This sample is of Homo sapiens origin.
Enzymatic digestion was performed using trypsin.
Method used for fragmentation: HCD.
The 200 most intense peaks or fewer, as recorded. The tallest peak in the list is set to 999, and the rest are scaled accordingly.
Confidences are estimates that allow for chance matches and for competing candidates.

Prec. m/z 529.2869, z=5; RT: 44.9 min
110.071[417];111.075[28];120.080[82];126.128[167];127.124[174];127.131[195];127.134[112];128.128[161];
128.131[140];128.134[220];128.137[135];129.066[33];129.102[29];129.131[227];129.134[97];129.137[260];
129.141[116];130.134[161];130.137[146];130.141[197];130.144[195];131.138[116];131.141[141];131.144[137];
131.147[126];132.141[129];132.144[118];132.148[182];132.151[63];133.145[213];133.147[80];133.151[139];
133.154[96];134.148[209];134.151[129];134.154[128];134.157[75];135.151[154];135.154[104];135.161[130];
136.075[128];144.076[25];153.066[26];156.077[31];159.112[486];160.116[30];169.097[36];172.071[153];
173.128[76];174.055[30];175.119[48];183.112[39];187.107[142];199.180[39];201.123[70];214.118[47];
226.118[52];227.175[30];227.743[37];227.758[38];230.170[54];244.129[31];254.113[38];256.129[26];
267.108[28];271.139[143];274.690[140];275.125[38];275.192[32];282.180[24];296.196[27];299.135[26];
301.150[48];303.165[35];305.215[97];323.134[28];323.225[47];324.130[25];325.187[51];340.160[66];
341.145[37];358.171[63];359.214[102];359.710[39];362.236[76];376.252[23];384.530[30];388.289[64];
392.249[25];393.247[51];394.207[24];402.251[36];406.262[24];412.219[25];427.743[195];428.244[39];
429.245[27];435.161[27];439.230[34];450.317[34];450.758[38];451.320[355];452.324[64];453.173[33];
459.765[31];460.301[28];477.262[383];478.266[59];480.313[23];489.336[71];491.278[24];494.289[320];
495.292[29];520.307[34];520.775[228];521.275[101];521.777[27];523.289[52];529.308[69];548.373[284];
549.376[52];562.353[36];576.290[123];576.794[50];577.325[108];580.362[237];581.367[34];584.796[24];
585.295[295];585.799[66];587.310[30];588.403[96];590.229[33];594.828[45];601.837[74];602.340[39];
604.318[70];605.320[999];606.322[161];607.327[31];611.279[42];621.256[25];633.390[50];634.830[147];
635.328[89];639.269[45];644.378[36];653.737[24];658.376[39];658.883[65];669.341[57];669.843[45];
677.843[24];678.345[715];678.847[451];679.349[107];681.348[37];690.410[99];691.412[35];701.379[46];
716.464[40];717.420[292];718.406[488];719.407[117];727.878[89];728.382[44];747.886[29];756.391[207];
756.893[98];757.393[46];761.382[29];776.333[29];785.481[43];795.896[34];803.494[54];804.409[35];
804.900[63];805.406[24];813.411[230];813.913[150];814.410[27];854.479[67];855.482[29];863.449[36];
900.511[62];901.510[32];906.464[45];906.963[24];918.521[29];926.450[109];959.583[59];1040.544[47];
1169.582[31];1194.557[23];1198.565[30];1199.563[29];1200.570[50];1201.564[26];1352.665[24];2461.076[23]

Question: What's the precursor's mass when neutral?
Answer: 2641.398 Da, found by subtracting 1.00728 from the m/z and multiplying the difference by 5.

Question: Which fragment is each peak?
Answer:
| m/z | ion |
|---|---|
| 110.071 | immonium H |
| 111.075 | immonium H isotope |
| 126.128 | reporter ion |
| 127.124 | reporter ion |
| 127.131 | reporter ion |
| 127.134 | reporter ion |
| 128.128 | reporter ion |
| 128.131 | reporter ion |
| 128.134 | reporter ion |
| 128.137 | reporter ion |
| 129.131 | reporter ion |
| 129.134 | reporter ion |
| 129.137 | reporter ion |
| 129.141 | reporter ion |
| 130.134 | reporter ion |
| 130.137 | reporter ion |
| 130.141 | reporter ion |
| 130.144 | reporter ion |
| 131.138 | reporter ion |
| 131.141 | reporter ion |
| 131.144 | reporter ion |
| 131.147 | reporter ion |
| 132.141 | reporter ion |
| 132.144 | reporter ion |
| 132.148 | reporter ion |
| 132.151 | reporter ion |
| 133.145 | reporter ion |
| 133.147 | reporter ion |
| 133.151 | reporter ion |
| 133.154 | reporter ion |
| 134.148 | reporter ion |
| 134.151 | reporter ion |
| 134.154 | reporter ion |
| 134.157 | reporter ion |
| 135.151 | reporter ion |
| 135.154 | reporter ion |
| 135.161 | reporter ion |
| 144.076 | int(NG-CO) |
| 159.112 | int(SV-CO) |
| 160.116 | int(SV-CO) isotope |
| 169.097 | int(SV-H2O) |
| 172.071 | int(NG) |
| 173.128 | int(LS-CO) |
| 183.112 | int(LS-H2O) |
| 187.107 | int(SV) |
| 199.180 | int(LL-CO) |
| 201.123 | int(LS) |
| 214.118 | int(VN) |
| 226.118 | int(GVS-H2O) |
| 227.175 | int(LL) |
| 244.129 | int(GVS) |
| 267.108 | int(EH) |
| 271.139 | int(VNG) |
| 275.125 | int(HH) |
| 301.150 | int(SVN) |
| 305.215 | intact tag |
| 324.130 | int(GEH) |
| 358.171 | int(SVNG) |
| 359.214 | y3++ |
| 362.236 | b1 |
| 427.743 | y4++ |
| 428.244 | y4++ isotope |
| 451.320 | y1 |
| 452.324 | y1 isotope |
| 453.173 | int(EGEH) |
| 477.262 | b2 |
| 478.266 | b2 isotope |
| 520.775 | y6++ |
| 521.275 | y6++ isotope |
| 521.777 | y6++ 2nd isotope |
| 562.353 | y2-H2O |
| 576.290 | y7-H2O++ |
| 576.794 | y7-H2O++ isotope |
| 577.325 | a3 |
| 580.362 | y2 |
| 581.367 | y2 isotope |
| 585.295 | y7++ |
| 585.799 | y7++ isotope |
| 587.310 | b3-H2O |
| 605.320 | b3 |
| 606.322 | b3 isotope |
| 607.327 | b3 2nd isotope |
| 634.830 | y8++ |
| 635.328 | y8++ isotope |
| 669.341 | y9-H2O++ |
| 669.843 | y9-H2O++ isotope |
| 678.345 | y9++ |
| 678.847 | y9++ isotope |
| 679.349 | y9++ 2nd isotope |
| 690.410 | a4 |
| 691.412 | a4 isotope |
| 701.379 | b4-NH3 |
| 717.420 | y3 |
| 718.406 | b4 |
| 719.407 | b4 isotope |
| 727.878 | y10++ |
| 728.382 | y10++ isotope |
| 756.391 | y11++ |
| 756.893 | y11++ isotope |
| 757.393 | y11++ 2nd isotope |
| 804.409 | y12-H2O++ |
| 804.900 | y12-NH3++ |
| 805.406 | y12-NH3++ isotope |
| 813.411 | y12++ |
| 813.913 | y12++ isotope |
| 814.410 | y12++ 2nd isotope |
| 854.479 | y4 |
| 855.482 | y4 isotope |
| 900.511 | b6-H2O |
| 901.510 | b6-H2O isotope |
| 906.464 | y14++ |
| 906.963 | y14++ isotope |
| 918.521 | b6 |
| 1040.544 | y6 |
| 1169.582 | y7 |

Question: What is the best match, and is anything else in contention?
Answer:
* (tmtpro)-GDQLLSVNGVSVEGEHHEK(tmtpro) (prob. 0.99)

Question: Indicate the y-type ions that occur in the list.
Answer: y1, y2, y3, y4, y6, y7, y8, y9, y10, y11, y12 and y14.

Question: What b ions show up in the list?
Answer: b1, b2, b3, b4 and b6.

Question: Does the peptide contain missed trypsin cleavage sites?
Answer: No missed sites.

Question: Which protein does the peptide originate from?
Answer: Protein lin-7 homolog A (LIN7A, O14910), residues 152 to 170; the same sequence is also encoded elsewhere (other genes: 1).